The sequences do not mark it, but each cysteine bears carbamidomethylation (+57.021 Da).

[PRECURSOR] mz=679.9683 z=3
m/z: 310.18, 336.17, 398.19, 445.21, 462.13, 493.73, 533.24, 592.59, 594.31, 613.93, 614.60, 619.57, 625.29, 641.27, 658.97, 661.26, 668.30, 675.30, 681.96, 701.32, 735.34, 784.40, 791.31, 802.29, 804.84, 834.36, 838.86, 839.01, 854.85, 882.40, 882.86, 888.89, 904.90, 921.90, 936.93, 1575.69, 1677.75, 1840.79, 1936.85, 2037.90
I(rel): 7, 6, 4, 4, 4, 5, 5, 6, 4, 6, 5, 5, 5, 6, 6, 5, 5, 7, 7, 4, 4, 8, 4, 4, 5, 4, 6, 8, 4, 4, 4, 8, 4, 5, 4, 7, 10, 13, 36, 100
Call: TPYTIM[Oxidation]FGPDKCGEDYK
ID confidence: strong
Elemental formula: C90H132N20O30S2; Precursor error: -1.4 ppm; Source protein: Calnexin (Canx, P35564); Residues: 184-200; Protein's organism: Mus musculus; Order not fixed by the main ion series: I5-D15, Y16-K17
Fragment annotation:
  310.18 y(2) +YK
  1575.69 y(13)
  838.86 y(14) 2+ +T
  613.93 y(15) 3+ +Y
  1936.85 y(16) +P
  445.21 b(4)-H2O
  625.29 b(11)-H2O 2+
  2037.90 precursor

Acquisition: The biological material was derived from Mus musculus. Recorded for this sample: material: sperm from caudal epididymis; time: 8 weeks old; multiplexed genotypes: Tmem232 knockout and wild type. Proteolysis: trypsin. The spectra were recorded on timsTOF Pro. These are deconvoluted peaks, so an ion of higher charge, the precursor included, can appear at its 1+ m/z.